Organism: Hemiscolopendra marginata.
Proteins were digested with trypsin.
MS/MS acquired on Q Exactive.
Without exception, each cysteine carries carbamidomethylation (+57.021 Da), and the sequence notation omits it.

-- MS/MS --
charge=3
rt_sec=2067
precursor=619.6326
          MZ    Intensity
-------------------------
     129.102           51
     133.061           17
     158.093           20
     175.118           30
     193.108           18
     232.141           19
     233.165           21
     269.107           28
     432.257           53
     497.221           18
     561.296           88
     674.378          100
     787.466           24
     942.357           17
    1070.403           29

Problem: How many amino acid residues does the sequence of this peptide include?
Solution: Number of residues: 16.

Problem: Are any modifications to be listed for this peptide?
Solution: The answer is no.

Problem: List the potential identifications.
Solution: HMIDSNEDQIIESLGR - 99%

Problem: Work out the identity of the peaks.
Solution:
674.378,y6
561.296,y5
432.257,y4
175.118,y1
1070.403,b9
269.107,b2
787.466,y7
158.093,y1-NH3
232.141,y2
497.221,b4
942.357,b8

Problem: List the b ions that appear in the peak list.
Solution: b2, b4, b8 and b9.